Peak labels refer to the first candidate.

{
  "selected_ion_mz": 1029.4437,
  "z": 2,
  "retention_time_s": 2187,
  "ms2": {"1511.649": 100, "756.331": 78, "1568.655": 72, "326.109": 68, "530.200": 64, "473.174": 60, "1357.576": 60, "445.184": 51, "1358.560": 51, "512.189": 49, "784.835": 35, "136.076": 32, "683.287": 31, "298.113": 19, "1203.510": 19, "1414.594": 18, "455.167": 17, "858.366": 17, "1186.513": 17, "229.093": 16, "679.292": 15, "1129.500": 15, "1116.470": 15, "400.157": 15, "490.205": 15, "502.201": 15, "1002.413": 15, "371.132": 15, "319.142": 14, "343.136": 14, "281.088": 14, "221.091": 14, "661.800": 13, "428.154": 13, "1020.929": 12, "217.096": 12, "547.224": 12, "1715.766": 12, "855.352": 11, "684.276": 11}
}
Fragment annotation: 136.076 (Y immonium), 221.091 (internal GY), 229.093 (b4), 319.142 (internal GNF), 326.109 (b5-NH3), 343.136 (b5), 473.174 (b6-NH3), 490.205 (b6), 530.200 (b7-NH3), 547.224 (b7), 679.292 (y14++), 683.287 (b9-H2O), 684.276 (b9-NH3), 756.331 (y16++), 784.835 (y17++), 855.352 (y9), 858.366 (y18++), 1002.413 (y10), 1020.929 (precursor-NH3++), 1116.470 (y11), 1203.510 (b14), 1357.576 (y14), 1414.594 (y15), 1511.649 (y16), 1568.655 (y17)
Peptide matches:
- GGGGNFGPGPGSNFRGGSDGYGS (90%)
PTMs: none; Elemental formula: C86H120N28O32; Theoretical neutral mass: 2056.8623 Da

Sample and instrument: The specimen is from Homo sapiens. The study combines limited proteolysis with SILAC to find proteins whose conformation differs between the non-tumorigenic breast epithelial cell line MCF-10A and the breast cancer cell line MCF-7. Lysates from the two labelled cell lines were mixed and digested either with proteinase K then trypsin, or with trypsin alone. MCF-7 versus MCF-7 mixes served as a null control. Conditions of this sample: strain: MCF-7; material: cell lysate; method: SILAC, Q Exactive; silac pair: MCF-7 vs MCF-7 control. The technique used to fragment the peptides was HCD.